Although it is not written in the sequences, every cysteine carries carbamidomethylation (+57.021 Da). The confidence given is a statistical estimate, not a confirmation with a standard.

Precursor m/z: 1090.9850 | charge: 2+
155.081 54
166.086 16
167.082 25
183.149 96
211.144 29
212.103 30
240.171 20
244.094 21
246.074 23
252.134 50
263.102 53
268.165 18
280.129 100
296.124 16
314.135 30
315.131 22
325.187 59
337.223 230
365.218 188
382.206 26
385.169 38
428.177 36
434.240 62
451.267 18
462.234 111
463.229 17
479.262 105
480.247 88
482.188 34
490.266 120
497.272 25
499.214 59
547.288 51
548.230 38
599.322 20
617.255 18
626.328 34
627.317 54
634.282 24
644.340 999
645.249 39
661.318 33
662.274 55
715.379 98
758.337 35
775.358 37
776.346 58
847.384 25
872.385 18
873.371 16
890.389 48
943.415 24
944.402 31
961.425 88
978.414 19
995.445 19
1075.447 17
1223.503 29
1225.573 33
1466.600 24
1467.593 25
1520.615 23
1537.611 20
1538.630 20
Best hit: NPTDAYLDAMMNEAPGPINF
ID confidence: 0.99
Chemical formula: C95H141N23O32S2
Monoisotopic mass: 2179.9554 Da
Species: Homo sapiens
Measured neutral mass: 2179.955 Da
Stretches of unproven order: N1-P2, T3-D4, N12-E13, P17-I18
What each peak is: int. PG 155.081, y1 166.086, int. PI-CO 183.149, int. PI 211.144, b2 212.103, int. NE 244.094, int. PGP 252.134, y2-NH3 263.102, int. GPI 268.165, y2 280.129, b3-NH3 296.124, int. PTD 314.135, int. NEA 315.131, int. PIN 325.187, int. PGPI 365.218, int. GPIN 382.206, int. PTDA 385.169, b4 428.177, int. PGPIN 479.262, b5-NH3 482.188, y4 490.266, b5 499.214, y5 547.288, y6-NH3 627.317, a6 634.282, y6 644.340, b6-NH3 645.249, int. PTDAYL 661.318, b6 662.274, y7 715.379, b7-NH3 758.337, b7 775.358, b8-H2O 872.385, b8-NH3 873.371, b8 890.389, b9-H2O 943.415, b9-NH3 944.402, b9 961.425, b10-NH3 1075.447, b11 1223.503, b13 1466.600, b13+i 1467.593, b14-NH3 1520.615

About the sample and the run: Sample organism: Homo sapiens. Steady-state SILAC comparison of autophagy-deficient (Atg5 knockout) and wild-type primary human fibroblasts. Heavy-labeled wild-type cells with vector were mixed 1:1 with unlabeled Atg5-/- cells from quiescent cultures, then fractionated and analyzed by LC-MS/MS. Recorded for this sample: run type: fraction series; material: primary fibroblasts, quiescent; genotype: mixed 1:1: Atg5 knockout and wild type with vector; method: SILAC 13C6 Arg/Lys heavy (wild type) vs light (Atg5-/-), high-pH fractionation, Q Exactive; silac mix: heavy wild type plus vector, light Atg5-/-; fraction: fraction 4. Dissociation method: HCD.